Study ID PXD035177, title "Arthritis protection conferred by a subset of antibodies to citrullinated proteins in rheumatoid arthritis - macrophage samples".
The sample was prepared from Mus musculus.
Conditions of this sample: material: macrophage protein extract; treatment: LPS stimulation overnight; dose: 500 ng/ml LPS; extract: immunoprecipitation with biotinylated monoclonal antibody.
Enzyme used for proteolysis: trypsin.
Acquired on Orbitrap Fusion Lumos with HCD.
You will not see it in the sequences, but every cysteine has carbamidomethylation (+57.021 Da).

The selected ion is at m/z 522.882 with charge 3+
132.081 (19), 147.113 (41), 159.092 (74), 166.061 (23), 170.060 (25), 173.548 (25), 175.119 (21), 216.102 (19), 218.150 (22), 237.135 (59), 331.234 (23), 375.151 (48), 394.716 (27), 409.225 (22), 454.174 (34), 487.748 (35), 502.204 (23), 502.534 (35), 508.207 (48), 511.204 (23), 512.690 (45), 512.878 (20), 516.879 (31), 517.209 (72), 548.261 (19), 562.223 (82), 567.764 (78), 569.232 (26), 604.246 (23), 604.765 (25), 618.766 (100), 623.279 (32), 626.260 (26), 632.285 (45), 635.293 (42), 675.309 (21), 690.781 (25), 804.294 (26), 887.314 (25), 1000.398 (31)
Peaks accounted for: 175.119 is y1 +R, 548.261 is y4 +CNV, 635.293 is y5 +S, 626.260 is y10 2+, 690.781 is y11 2+ +E, 516.879 is parent-H2O 3+, 517.209 is parent-NH3 3+, 159.092 is imm W
Candidates:
  WEKTDSFSCNVR + a calcium ion in place of two protons (+37.947 Da) (site open) - 40%